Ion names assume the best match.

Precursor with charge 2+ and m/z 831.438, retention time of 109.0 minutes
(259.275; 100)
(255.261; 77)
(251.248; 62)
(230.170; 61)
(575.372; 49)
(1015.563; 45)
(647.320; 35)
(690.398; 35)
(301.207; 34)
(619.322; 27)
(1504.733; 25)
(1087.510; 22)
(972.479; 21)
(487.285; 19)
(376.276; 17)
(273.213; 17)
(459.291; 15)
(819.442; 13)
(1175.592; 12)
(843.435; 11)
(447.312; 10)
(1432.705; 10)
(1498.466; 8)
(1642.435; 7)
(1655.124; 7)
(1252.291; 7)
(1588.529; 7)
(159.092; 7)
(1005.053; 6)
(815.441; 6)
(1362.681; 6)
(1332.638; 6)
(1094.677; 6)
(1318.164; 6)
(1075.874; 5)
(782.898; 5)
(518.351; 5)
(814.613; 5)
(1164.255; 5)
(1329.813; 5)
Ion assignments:
imm W 159.092
intact tag 230.170
a1 273.213
b1 301.207
y1 376.276
y2 447.312
a2 459.291
b2 487.285
y3 518.351
y4 575.372
a3 619.322
b3 647.320
y5 690.398
a5 815.441
y6 819.442
b5 843.435
b6 972.479
y8 1015.563
b7 1087.510
y9 1175.592
Proposed peptides:
* (+229.16)-AWC(+57.02)PVEN(+0.98)GAAK(+229.16), 99%
Calculated mass: 1660.8649 Da
Intensity explained: 56%

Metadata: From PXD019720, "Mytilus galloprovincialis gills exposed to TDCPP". The sample was taken from Mytilus galloprovincialis. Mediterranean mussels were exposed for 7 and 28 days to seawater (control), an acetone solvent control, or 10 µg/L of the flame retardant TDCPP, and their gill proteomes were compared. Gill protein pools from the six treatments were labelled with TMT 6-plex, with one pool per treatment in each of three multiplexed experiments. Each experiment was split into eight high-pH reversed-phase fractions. Conditions of this sample: run type: fraction series; material: gills; mixed conditions: control, solvent control (acetone) and TDCPP 10 µg/L at 7 and 28 days; extract: high pH reversed-phase peptide fraction; fraction: fraction 4. Enzyme used for proteolysis: trypsin. The measurements were made on LTQ Orbitrap Elite.